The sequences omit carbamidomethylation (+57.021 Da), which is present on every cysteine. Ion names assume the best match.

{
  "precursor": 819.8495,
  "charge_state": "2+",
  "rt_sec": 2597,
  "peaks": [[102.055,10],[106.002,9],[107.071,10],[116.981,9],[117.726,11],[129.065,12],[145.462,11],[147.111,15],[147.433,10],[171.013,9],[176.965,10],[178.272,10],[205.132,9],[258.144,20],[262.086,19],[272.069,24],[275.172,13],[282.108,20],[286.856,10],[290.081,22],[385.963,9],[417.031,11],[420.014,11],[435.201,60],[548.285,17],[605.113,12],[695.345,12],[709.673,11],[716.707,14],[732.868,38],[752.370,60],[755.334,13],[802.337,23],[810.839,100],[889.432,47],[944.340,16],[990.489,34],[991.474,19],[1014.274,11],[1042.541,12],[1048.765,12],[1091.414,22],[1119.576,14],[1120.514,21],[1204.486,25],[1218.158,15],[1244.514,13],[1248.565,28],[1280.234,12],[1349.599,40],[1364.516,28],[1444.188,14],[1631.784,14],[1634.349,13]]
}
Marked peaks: 147.111 is y1 +K; 275.172 is y2 +Q; 435.201 is y3 +C; 548.285 is y4 +I; 695.345 is y5 +F; 752.370 is y6 +G; 889.432 is y7 +H; 990.489 is y8 +T; 1248.565 is y10 +EE; 1349.599 is y11 +T; 755.334 is y12 2+ +C; 290.081 is b2 +(+42.01)-SC; 944.340 is b8; 1091.414 is b9 +F; 1204.486 is b10 +I; 1364.516 is b11 +C; 258.144 is y2-NH3; 272.069 is b2-H2O; 102.055 is a1; 262.086 is a2; 810.839 is parent-H2O 2+
Peptide call: (+42.01)-SCTEETHGFICQK (firm, 99%)
Modified residues: acetylation on the N-terminus
Chemical formula: C67H103N19O25S2
Calculated monoisotopic mass: 1637.6814 Da
Precursor error: +1.9 ppm
Cleavages seen: 11 of 12
Source protein: C-type mannose receptor 2 (MRC2, Q9UBG0)
Location: 1097-1109
Residues the ladder does not order: none

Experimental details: The sample was prepared from Homo sapiens. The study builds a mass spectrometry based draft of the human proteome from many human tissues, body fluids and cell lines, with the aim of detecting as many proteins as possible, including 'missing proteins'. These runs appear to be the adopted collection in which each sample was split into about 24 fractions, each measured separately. The protease used was trypsin. The fragmentation method was HCD.